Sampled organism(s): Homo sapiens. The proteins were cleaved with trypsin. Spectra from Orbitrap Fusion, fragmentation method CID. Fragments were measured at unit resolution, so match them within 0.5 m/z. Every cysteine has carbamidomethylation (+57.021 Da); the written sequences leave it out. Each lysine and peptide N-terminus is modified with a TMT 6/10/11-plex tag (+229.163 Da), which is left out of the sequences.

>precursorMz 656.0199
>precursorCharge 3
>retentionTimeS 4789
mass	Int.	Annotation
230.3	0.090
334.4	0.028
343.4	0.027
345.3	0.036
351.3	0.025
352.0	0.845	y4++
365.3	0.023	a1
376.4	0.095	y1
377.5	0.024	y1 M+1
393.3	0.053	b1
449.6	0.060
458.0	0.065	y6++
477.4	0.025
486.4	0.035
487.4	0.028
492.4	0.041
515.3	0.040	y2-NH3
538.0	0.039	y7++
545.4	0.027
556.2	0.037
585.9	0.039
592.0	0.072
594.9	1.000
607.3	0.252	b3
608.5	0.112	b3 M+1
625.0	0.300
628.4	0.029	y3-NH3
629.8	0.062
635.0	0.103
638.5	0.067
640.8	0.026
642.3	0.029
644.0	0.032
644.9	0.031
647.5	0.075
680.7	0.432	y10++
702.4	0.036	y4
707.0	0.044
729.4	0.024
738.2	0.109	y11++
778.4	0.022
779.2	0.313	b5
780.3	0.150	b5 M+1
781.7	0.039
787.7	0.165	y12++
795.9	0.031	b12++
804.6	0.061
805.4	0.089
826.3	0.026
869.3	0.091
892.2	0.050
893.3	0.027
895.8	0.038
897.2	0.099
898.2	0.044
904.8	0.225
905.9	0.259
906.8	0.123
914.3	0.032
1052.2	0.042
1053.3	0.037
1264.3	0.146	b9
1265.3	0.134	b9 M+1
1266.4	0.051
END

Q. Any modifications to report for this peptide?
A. No modification to report.

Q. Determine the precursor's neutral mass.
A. 1965.038 Da, the result of (m/z minus 1.00728) times 3.

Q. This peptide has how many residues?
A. The peptide is 13 residues long.

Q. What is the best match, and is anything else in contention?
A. YVDGDLCPDGIRK
Chance of being right: 99%

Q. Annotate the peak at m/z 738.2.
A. m/z 738.2 is labelled y11++, which refers to the last 11 residues (DGDLCPDGIRK), charge 2+.

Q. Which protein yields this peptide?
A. Cation-independent mannose-6-phosphate receptor (IGF2R, P11717), residues 1455 to 1467.

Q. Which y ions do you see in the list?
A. y1, y4, y6, y7, y10, y11 and y12.

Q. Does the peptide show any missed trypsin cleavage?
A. 1 found, after R12.